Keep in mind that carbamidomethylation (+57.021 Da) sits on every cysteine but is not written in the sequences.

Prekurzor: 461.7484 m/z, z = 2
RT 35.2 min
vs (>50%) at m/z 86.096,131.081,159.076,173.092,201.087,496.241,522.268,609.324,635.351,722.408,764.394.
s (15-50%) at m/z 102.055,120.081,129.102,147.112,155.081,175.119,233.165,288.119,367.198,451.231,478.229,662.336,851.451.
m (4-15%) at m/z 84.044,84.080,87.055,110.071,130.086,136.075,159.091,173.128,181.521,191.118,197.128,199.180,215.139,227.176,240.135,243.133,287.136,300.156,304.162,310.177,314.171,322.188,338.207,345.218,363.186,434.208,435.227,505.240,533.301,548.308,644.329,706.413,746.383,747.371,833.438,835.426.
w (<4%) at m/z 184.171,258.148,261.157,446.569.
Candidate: AELIEGYK 99%
PTMs: none; Molecular formula: C42H67N9O14; Calculated mass: 921.4807 Da; Matched intensity: 51%; Organism: Toxoplasma gondii; Neutral mass: 921.482 Da; Residues the ladder does not order: none
Peak identities: {"y1": 147.112, "y2": 310.177, "y3": 367.198, "y4": 496.241, "y5": 609.324, "y6": 722.408, "y7": 851.451, "b2": 201.087, "b3": 314.171, "y1-H2O": 129.102, "y1-NH3": 130.086, "y4-H2O": 478.229, "y7-H2O": 833.438, "a2": 173.092, "LI-CO internal": 199.180, "EL-CO internal": 215.139, "LI internal": 227.176, "EL internal": 243.133, "IEG internal": 300.156, "E-H2O immonium": 84.044, "K-NH3 immonium": 84.080, "L/I immonium": 86.096, "E immonium": 102.055, "Y immonium": 136.075}

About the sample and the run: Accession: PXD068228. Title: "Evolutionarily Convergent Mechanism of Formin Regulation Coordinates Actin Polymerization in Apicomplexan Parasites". The sample material stems from Toxoplasma gondii ME49. Sample details: strain: ME49; extract: in-gel tryptic digest. The proteins had been digested by trypsin. Mass spectrometer: Orbitrap Eclipse.